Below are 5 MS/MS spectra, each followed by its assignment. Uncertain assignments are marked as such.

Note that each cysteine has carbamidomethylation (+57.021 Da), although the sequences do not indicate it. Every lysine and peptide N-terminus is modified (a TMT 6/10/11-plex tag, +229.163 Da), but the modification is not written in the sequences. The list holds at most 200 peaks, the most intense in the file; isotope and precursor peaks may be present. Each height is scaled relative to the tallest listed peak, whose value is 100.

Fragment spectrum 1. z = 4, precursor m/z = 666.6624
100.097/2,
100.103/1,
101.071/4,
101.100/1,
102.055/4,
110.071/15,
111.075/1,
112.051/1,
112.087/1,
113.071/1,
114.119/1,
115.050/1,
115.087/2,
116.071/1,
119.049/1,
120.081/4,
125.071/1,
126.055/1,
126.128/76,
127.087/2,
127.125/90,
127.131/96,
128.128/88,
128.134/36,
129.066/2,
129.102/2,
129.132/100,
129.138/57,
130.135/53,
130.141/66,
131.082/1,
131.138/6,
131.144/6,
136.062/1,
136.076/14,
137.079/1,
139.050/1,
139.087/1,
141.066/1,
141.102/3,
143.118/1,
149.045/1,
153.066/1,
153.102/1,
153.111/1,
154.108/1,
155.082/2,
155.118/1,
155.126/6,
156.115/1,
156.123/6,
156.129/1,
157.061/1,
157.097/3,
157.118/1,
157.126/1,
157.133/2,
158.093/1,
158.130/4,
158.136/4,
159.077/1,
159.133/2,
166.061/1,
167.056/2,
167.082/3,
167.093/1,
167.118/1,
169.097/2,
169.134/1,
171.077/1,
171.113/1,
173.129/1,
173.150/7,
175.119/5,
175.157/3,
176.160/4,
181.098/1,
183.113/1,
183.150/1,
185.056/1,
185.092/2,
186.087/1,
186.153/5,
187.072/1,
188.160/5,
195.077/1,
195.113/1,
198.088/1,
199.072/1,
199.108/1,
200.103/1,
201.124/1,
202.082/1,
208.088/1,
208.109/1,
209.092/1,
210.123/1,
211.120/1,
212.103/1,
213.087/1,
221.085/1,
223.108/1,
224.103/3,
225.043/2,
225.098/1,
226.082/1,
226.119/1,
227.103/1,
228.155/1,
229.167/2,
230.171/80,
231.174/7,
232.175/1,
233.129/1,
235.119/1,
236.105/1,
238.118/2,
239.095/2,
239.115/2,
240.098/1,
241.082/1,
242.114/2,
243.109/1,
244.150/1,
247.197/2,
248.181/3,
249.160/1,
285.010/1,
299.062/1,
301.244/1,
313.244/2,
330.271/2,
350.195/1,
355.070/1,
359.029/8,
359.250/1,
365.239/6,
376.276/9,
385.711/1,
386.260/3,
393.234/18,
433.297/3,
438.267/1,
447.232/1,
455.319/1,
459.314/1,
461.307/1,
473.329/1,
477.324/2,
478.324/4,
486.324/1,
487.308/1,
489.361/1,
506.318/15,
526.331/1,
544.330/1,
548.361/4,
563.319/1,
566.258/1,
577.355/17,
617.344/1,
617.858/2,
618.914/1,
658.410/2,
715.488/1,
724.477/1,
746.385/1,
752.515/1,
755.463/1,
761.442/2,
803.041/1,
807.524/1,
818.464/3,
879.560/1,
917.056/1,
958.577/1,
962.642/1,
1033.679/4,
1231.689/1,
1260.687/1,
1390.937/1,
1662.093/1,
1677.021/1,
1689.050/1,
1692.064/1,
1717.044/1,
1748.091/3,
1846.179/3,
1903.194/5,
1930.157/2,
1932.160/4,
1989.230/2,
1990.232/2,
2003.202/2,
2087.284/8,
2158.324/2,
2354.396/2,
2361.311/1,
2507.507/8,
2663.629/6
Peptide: YLAPSGPSGTLKAGKATK, 99%
Fragment matches:
m/z 376.276: y1
m/z 477.324: y2
m/z 548.361: y3
m/z 962.642: y5
m/z 1033.679: y6
m/z 1390.937: y7
m/z 752.515: y8²⁺
m/z 803.041: y9²⁺
m/z 1662.093: y10
m/z 1846.179: y12
m/z 1903.194: y13
m/z 1990.232: y14
m/z 2087.284: y15
m/z 2158.324: y16
m/z 393.234: b1
m/z 506.318: b2
m/z 577.355: b3
m/z 761.442: b5
m/z 818.464: b6
m/z 359.250: y1-NH3
m/z 459.314: y2-H2O
m/z 365.239: a1
m/z 478.324: a2
m/z 2663.629: prec
m/z 224.103: PSG-H2O internal
m/z 242.114: PSG internal
m/z 486.324: KAG internal
m/z 136.076: immonium Y
m/z 230.171: tag ion
m/z 126.128: reporter ion
m/z 127.125: reporter ion
m/z 127.131: reporter ion
m/z 128.128: reporter ion
m/z 128.134: reporter ion
m/z 129.132: reporter ion
m/z 129.138: reporter ion
m/z 130.135: reporter ion
m/z 130.141: reporter ion
m/z 131.138: reporter ion
m/z 131.144: reporter ion
m/z 137.079: immonium Y isotope
m/z 231.174: tag ion isotope
m/z 232.175: tag ion 2nd isotope

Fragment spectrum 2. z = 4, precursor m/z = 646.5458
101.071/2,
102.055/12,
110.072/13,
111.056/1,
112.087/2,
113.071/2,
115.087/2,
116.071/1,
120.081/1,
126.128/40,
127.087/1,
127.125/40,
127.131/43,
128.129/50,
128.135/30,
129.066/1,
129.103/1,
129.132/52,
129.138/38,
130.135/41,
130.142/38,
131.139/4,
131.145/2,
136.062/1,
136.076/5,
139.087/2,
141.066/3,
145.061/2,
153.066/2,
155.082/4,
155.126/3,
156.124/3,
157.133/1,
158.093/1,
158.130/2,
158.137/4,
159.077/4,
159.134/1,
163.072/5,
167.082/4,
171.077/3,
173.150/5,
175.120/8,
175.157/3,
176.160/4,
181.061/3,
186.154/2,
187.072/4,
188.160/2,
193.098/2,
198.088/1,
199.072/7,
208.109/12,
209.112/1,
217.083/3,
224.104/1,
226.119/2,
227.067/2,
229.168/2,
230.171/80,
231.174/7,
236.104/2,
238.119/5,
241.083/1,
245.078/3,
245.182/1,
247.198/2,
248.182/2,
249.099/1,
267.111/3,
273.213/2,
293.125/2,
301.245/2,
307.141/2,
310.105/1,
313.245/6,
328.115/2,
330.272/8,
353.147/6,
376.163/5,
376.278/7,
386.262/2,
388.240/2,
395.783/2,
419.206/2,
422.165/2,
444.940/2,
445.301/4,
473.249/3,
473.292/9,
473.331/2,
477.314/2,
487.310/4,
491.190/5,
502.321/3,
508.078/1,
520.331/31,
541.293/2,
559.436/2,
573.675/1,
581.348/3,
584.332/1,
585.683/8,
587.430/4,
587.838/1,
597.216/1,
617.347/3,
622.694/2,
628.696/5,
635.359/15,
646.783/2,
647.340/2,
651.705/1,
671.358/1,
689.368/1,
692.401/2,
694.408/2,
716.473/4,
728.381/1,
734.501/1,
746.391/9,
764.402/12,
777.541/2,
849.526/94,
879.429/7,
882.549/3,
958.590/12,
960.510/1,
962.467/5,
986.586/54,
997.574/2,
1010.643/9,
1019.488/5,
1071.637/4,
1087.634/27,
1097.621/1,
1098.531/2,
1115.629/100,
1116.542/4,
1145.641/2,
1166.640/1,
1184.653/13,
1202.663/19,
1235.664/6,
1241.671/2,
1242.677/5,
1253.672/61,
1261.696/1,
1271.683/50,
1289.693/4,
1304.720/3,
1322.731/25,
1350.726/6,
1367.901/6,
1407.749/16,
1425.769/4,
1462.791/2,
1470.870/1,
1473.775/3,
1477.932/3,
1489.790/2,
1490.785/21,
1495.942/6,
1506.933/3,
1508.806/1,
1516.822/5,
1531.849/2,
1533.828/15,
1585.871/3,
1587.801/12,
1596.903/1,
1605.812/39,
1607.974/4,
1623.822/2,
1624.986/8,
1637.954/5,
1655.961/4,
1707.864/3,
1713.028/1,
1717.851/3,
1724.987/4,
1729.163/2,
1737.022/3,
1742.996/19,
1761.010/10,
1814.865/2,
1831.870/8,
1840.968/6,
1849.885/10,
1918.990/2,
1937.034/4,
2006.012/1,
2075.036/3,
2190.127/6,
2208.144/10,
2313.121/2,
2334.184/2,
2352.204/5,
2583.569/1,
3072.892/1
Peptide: KFDHESS(ph)PGT(ph)DEDKSG, 98%
Fragment matches:
m/z 163.072: y2
m/z 520.331: y3
m/z 635.359: y4
m/z 764.402: y5
m/z 879.429: y6
m/z 587.430: b1
m/z 734.501: b2
m/z 849.526: b3
m/z 986.586: b4
m/z 1115.629: b5
m/z 1202.663: b6
m/z 145.061: y2-H2O
m/z 502.321: y3-H2O
m/z 617.347: y4-H2O
m/z 746.391: y5-H2O
m/z 962.467: y7-H3PO4
m/z 1019.488: y8-H3PO4
m/z 1116.542: y9-H3PO4
m/z 1097.621: b5-H2O
m/z 1184.653: b6-H2O
m/z 1271.683: b7-H3PO4
m/z 1425.769: b9-H3PO4
m/z 559.436: a1
m/z 958.590: a4
m/z 1087.634: a5
m/z 127.087: PG-CO internal
m/z 155.082: PG internal
m/z 199.072: ES-H2O internal
m/z 217.083: ES internal
m/z 227.067: DE-H2O internal
m/z 245.078: DE internal
m/z 249.099: HE-H2O internal
m/z 267.111: HE internal
m/z 445.301: KS internal
m/z 473.292: DK internal
m/z 689.368: EDKS internal
m/z 102.055: immonium E
m/z 110.072: immonium H
m/z 120.081: immonium F
m/z 230.171: tag ion
m/z 126.128: reporter ion
m/z 127.125: reporter ion
m/z 127.131: reporter ion
m/z 128.129: reporter ion
m/z 128.135: reporter ion
m/z 129.132: reporter ion
m/z 129.138: reporter ion
m/z 130.135: reporter ion
m/z 130.142: reporter ion
m/z 131.139: reporter ion
m/z 131.145: reporter ion
m/z 231.174: tag ion isotope

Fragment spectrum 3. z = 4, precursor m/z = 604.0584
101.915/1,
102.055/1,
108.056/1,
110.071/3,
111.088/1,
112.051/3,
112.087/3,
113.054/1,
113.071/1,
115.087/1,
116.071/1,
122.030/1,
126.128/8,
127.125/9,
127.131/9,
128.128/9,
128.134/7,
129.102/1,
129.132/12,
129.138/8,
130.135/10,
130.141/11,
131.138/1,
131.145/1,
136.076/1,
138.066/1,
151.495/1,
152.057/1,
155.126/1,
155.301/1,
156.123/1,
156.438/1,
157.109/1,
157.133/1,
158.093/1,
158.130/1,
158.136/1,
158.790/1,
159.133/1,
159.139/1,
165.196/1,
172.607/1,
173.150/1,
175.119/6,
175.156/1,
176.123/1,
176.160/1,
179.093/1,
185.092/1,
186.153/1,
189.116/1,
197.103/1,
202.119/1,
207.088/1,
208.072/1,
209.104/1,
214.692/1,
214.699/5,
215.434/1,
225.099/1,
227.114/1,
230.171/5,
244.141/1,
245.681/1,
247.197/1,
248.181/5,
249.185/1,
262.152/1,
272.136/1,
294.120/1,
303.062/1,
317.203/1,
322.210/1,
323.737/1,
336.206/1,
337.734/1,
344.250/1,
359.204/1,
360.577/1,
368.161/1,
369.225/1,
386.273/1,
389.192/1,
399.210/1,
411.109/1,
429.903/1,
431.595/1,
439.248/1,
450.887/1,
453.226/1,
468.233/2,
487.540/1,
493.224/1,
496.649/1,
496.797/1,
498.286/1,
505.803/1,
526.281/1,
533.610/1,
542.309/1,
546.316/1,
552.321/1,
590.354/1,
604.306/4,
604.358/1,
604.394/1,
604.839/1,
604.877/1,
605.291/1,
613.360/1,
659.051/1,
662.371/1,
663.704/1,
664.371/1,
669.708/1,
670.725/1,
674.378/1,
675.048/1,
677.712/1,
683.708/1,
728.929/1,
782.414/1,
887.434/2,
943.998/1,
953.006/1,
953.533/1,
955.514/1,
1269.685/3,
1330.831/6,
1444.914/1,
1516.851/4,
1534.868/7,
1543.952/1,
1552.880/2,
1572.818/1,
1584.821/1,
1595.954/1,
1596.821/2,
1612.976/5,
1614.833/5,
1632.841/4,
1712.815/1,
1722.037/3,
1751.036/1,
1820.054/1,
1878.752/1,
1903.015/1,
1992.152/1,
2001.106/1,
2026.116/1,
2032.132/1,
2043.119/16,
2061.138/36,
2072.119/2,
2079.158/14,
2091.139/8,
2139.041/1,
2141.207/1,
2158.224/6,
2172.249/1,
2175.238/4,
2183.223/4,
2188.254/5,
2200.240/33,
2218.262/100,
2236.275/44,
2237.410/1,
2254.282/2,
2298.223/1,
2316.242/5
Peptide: SKPKSDRGS(ph)HS(ph)HSR, 75%; else S(ph)KPKSDRGSHS(ph)HSR, 5%; else SKPKS(ph)DRGSHS(ph)HSR, 5%
The site of the modification is ambiguous.
Fragment matches for the leading candidate:
m/z 175.119: y1
m/z 262.152: y2
m/z 399.210: y3
m/z 317.203: b1
m/z 337.734: b2²⁺
m/z 1330.831: b6
m/z 1543.952: b8
m/z 157.109: y1-H2O
m/z 158.093: y1-NH3
m/z 244.141: y2-H2O
m/z 468.233: y4-H3PO4
m/z 1612.976: b9-H3PO4
m/z 110.071: immonium H
m/z 112.087: immonium R-NH3
m/z 230.171: tag ion
m/z 126.128: reporter ion
m/z 127.125: reporter ion
m/z 127.131: reporter ion
m/z 128.128: reporter ion
m/z 128.134: reporter ion
m/z 129.132: reporter ion
m/z 129.138: reporter ion
m/z 130.135: reporter ion
m/z 130.141: reporter ion
m/z 131.138: reporter ion
m/z 131.145: reporter ion
m/z 176.123: y1 isotope

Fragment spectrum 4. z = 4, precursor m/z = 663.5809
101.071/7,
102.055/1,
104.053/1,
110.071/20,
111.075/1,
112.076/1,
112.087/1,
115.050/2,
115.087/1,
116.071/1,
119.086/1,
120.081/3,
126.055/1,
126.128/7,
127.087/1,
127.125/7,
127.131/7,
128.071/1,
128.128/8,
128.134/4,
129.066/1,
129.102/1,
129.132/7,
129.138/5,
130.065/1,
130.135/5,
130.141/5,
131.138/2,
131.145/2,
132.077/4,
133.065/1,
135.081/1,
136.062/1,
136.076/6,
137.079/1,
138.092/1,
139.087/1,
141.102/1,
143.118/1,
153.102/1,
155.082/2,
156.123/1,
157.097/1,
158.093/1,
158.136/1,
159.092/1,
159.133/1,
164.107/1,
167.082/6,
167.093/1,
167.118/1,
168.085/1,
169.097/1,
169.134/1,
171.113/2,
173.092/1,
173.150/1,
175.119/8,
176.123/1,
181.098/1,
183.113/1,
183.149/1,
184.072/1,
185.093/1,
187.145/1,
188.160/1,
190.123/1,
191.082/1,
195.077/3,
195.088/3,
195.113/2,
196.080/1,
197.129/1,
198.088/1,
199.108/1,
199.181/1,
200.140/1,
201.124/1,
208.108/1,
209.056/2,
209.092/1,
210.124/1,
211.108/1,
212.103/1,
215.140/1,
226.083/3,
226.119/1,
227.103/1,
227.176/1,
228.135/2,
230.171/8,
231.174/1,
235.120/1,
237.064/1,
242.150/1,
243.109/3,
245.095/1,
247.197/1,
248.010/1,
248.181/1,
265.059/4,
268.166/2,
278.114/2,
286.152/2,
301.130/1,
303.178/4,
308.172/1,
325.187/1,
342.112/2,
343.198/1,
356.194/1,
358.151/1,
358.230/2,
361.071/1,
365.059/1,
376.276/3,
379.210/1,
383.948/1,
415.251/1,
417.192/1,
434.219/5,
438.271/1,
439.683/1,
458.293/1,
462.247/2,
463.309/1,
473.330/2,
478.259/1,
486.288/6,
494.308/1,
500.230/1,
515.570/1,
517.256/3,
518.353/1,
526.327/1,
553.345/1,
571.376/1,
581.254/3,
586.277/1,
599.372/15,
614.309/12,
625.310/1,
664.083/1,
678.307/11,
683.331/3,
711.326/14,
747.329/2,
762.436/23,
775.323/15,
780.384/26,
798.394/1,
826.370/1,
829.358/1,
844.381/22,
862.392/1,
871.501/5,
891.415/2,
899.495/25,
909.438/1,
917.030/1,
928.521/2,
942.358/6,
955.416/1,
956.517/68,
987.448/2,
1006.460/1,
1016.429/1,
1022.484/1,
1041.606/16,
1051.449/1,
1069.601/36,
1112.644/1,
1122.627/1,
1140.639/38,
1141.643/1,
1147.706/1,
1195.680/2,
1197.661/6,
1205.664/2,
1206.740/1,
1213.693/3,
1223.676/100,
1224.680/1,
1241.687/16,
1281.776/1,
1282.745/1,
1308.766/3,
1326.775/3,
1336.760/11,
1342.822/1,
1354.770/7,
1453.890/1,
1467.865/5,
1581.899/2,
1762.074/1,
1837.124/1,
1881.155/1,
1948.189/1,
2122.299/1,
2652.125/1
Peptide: QGAIYHGLATLLNQPS(ph)PM(ox)MQR, 95%
Fragment matches:
m/z 175.119: y1
m/z 303.178: y2
m/z 434.219: y3
m/z 581.254: y4
m/z 678.307: y5
m/z 942.358: y7
m/z 358.230: b1
m/z 415.251: b2
m/z 486.288: b3
m/z 599.372: b4
m/z 762.436: b5
m/z 899.495: b6
m/z 956.517: b7
m/z 1069.601: b8
m/z 1140.639: b9
m/z 1241.687: b10
m/z 1354.770: b11
m/z 1467.865: b12
m/z 1581.899: b13
m/z 158.093: y1-NH3
m/z 286.152: y2-NH3
m/z 417.192: y3-NH3
m/z 517.256: y4-CH4SO
m/z 614.309: y5-CH4SO
m/z 747.329: y6-H3PO4
m/z 844.381: y7-H3PO4
m/z 1122.627: b9-H2O
m/z 1223.676: b10-H2O
m/z 1336.760: b11-H2O
m/z 458.293: a3
m/z 571.376: a4
m/z 871.501: a6
m/z 928.521: a7
m/z 1041.606: a8
m/z 1112.644: a9
m/z 1213.693: a10
m/z 1326.775: a11
m/z 129.066: GA internal
m/z 143.118: GL-CO internal
m/z 155.082: AT-H2O internal
m/z 167.093: HG-CO internal
m/z 171.113: GL internal
m/z 173.092: AT internal
m/z 187.145: TL-CO internal
m/z 195.088: HG internal
m/z 197.129: TL-H2O internal
m/z 199.181: LL-CO internal
m/z 200.140: LN-CO internal
m/z 215.140: TL internal
m/z 226.119: QP internal
m/z 227.176: LL internal
m/z 228.135: LN internal
m/z 237.064: PS(ph)-CO internal
m/z 242.150: GAI internal
m/z 243.109: NQ internal
m/z 245.095: PM(ox) internal
m/z 265.059: PS(ph) internal
m/z 301.130: YH internal
m/z 308.172: HGL internal
m/z 343.198: GLAT internal
m/z 356.194: LNQ internal
m/z 358.151: YHG internal
m/z 379.210: HGLA internal
m/z 101.071: immonium Q
m/z 104.053: immonium M
m/z 110.071: immonium H
m/z 112.087: immonium R-NH3
m/z 136.076: immonium Y
m/z 230.171: tag ion
m/z 126.128: reporter ion
m/z 127.125: reporter ion
m/z 127.131: reporter ion
m/z 128.128: reporter ion
m/z 128.134: reporter ion
m/z 129.132: reporter ion
m/z 129.138: reporter ion
m/z 130.135: reporter ion
m/z 130.141: reporter ion
m/z 131.138: reporter ion
m/z 131.145: reporter ion
m/z 111.075: immonium H isotope
m/z 137.079: immonium Y isotope
m/z 176.123: y1 isotope
m/z 231.174: tag ion isotope
m/z 1141.643: b9 isotope
m/z 1224.680: b10-H2O isotope

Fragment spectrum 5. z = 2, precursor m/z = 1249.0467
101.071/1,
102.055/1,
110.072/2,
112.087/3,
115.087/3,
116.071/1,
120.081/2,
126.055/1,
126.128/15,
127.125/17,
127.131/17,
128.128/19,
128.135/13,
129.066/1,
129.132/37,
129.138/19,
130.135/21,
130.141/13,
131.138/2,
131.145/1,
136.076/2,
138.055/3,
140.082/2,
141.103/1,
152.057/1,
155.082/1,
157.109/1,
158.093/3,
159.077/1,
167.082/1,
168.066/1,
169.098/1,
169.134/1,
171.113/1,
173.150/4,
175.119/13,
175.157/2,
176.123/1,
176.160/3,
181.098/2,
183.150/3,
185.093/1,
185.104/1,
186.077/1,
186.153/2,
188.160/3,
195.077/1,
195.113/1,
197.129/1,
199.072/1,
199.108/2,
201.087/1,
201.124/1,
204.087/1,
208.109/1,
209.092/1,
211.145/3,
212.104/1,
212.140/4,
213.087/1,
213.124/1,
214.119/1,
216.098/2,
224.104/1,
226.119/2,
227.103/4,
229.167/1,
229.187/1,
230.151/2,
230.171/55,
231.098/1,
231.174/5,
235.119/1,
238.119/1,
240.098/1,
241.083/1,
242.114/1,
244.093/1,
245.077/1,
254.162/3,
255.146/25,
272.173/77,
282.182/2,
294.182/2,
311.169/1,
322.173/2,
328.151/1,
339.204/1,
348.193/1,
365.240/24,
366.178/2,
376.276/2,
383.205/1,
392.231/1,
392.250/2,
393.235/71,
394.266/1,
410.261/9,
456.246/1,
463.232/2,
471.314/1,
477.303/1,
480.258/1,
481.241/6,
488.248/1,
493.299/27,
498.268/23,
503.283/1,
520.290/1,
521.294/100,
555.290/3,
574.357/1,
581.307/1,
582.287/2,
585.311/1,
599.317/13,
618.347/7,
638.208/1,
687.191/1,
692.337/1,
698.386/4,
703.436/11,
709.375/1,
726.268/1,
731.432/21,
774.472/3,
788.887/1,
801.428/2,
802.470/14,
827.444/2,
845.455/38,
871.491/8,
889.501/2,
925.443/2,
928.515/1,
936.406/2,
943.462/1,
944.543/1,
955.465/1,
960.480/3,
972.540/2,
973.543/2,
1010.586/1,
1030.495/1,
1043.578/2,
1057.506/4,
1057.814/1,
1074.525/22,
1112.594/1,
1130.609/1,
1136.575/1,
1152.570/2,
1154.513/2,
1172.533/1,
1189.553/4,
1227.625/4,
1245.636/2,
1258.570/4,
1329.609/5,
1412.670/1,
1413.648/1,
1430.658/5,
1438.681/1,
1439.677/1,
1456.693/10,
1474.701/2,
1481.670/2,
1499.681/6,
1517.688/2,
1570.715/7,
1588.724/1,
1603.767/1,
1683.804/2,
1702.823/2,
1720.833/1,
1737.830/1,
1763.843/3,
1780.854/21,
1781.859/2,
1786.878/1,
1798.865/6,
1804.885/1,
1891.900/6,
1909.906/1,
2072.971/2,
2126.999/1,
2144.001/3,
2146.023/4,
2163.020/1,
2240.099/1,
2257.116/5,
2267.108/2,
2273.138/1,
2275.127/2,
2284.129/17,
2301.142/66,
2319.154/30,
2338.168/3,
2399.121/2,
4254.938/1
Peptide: YQPLAS(ph)TAS(ph)DNDFVTPEPR, 75%; else YQPLAST(ph)AS(ph)DNDFVTPEPR, 25%
The site of the modification is ambiguous.
Fragment matches for the leading candidate:
m/z 175.119: y1
m/z 272.173: y2
m/z 498.268: y4
m/z 599.317: y5
m/z 698.386: y6
m/z 845.455: y7
m/z 960.480: y8
m/z 1074.525: y9
m/z 1189.553: y10
m/z 393.235: b1
m/z 521.294: b2
m/z 618.347: b3
m/z 731.432: b4
m/z 802.470: b5
m/z 157.109: y1-H2O
m/z 158.093: y1-NH3
m/z 254.162: y2-H2O
m/z 255.146: y2-NH3
m/z 383.205: y3-H2O
m/z 480.258: y4-H2O
m/z 481.241: y4-NH3
m/z 581.307: y5-H2O
m/z 582.287: y5-NH3
m/z 827.444: y7-H2O
m/z 943.462: y8-NH3
m/z 1057.506: y9-NH3
m/z 1172.533: y10-NH3
m/z 1258.570: y11-H3PO4
m/z 1329.609: y12-H3PO4
m/z 1430.658: y13-H3PO4
m/z 503.283: b2-H2O
m/z 871.491: b6-H3PO4
m/z 972.540: b7-H3PO4
m/z 1043.578: b8-H3PO4
m/z 365.240: a1
m/z 493.299: a2
m/z 703.436: a4
m/z 774.472: a5
m/z 171.113: TP-CO internal
m/z 181.098: TP-H2O internal
m/z 183.150: PL-CO internal
m/z 199.108: TP internal
m/z 201.124: VT internal
m/z 209.092: PE-H2O internal
m/z 211.145: PL internal
m/z 226.119: QP internal
m/z 227.103: PE internal
m/z 282.182: PLA internal
m/z 328.151: TPE internal
m/z 339.204: QPL internal
m/z 348.193: FVT internal
m/z 101.071: immonium Q
m/z 102.055: immonium E
m/z 112.087: immonium R-NH3
m/z 120.081: immonium F
m/z 136.076: immonium Y
m/z 230.171: tag ion
m/z 126.128: reporter ion
m/z 127.125: reporter ion
m/z 127.131: reporter ion
m/z 128.128: reporter ion
m/z 128.135: reporter ion
m/z 129.132: reporter ion
m/z 129.138: reporter ion
m/z 130.135: reporter ion
m/z 130.141: reporter ion
m/z 131.138: reporter ion
m/z 131.145: reporter ion
m/z 176.123: y1 isotope
m/z 231.174: tag ion isotope
m/z 973.543: b7-H3PO4 isotope

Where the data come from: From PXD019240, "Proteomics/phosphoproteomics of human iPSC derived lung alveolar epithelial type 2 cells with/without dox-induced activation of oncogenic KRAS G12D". The sample was prepared from Homo sapiens. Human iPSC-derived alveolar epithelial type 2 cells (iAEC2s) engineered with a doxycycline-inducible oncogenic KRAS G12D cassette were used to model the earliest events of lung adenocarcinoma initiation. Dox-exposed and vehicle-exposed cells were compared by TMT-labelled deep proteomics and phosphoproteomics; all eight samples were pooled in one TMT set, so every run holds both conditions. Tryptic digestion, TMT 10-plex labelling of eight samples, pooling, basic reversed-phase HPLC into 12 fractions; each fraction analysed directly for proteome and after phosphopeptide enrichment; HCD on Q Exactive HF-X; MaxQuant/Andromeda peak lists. Protease: trypsin. MS instrument: Q Exactive HF-X. Processing: isotope clusters collapsed and converted to charge 1; other peaks left as measured.